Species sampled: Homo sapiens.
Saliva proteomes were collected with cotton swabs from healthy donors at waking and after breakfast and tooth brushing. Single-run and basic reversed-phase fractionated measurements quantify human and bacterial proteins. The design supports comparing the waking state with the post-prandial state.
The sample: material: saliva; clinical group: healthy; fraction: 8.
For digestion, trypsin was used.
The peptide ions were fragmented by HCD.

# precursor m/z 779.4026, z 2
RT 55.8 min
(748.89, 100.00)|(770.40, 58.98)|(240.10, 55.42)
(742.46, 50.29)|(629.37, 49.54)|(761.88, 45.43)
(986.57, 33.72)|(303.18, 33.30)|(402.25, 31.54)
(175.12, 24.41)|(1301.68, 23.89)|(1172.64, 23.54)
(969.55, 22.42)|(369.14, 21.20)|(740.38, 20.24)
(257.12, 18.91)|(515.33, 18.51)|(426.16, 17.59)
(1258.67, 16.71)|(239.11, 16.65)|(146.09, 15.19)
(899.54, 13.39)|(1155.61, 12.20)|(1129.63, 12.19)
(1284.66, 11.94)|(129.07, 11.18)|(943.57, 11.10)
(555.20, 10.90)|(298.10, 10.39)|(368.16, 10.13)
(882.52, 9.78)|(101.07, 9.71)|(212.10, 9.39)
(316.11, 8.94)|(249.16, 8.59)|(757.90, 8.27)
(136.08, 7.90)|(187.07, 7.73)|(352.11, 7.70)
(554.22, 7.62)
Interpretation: QQEGESR[Deamidated]LNLVQR, probability 99%
Modified residues: citrullination on R7; Monoisotopic mass: 1556.7907 Da; Mass error: -0.0 ppm; Explained intensity: 69%; Precursor neutral mass: 1556.791 Da
Peak labels:
a1: 101.07
y1: 175.12
internal-EG: 187.07
b2-H2O: 239.11
b2-NH3: 240.10
b2: 257.12
internal-EGE-H2O: 298.10
y2: 303.18
internal-EGE: 316.11
b3-H2O: 368.16
b3-NH3: 369.14
y3: 402.25
b4-NH3: 426.16
y4: 515.33
b5-H2O: 554.22
b5-NH3: 555.20
y5: 629.37
y6: 742.46
prec-H2O++: 770.40
y7-NH3: 882.52
y7: 899.54
y8-NH3: 969.55
y8: 986.57
y10-NH3: 1155.61
y10: 1172.64
y11-NH3: 1284.66
y11: 1301.68